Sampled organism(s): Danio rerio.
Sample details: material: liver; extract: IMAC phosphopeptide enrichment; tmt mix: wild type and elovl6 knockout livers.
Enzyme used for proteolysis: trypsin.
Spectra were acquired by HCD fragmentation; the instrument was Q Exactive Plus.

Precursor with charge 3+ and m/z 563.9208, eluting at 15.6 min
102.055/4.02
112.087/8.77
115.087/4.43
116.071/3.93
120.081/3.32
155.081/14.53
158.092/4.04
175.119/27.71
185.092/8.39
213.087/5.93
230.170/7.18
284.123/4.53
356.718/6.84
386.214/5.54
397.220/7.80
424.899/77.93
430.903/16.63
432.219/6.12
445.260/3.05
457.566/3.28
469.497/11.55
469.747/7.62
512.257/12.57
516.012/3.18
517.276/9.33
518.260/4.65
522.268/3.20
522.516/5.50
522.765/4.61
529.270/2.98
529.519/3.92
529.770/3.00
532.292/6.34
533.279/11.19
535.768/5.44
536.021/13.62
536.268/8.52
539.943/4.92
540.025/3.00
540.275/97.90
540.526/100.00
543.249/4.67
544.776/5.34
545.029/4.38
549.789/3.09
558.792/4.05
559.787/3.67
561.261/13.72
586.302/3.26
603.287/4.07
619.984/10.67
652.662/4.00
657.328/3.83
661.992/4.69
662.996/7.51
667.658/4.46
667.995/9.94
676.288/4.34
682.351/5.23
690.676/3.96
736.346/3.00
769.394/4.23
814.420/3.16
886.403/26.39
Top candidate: (tmt)-TNSM(ox)GSSGLGS(ph)PNR (probable, 90%)
Modifications: a TMT 6/10/11-plex tag on the N-terminus, oxidation on M4 and phosphorylation on S11
Monoisotopic mass: 1688.7392 Da
Intensity explained: 12%
Bonds covered: 5 of 13
Protein: CCR4-NOT transcription complex subunit 2 (cnot2, A0A8M2BA34)
Location: 146-159
Taxon: Danio rerio
Order taken from the database: T1-N2, M4-G5, S6-S11, P12-N13
Fragment ions: 112.087 (imm(R-NH3)); 158.092 (y(1)-NH3); 175.119 (y(1)); 230.170 (whole tag); 386.214 (y(3)); 445.260 (b(2)); 512.257 (y(5)-H3PO4); 532.292 (b(3)); 736.346 (b(5)); 769.394 (y(8)-H3PO4)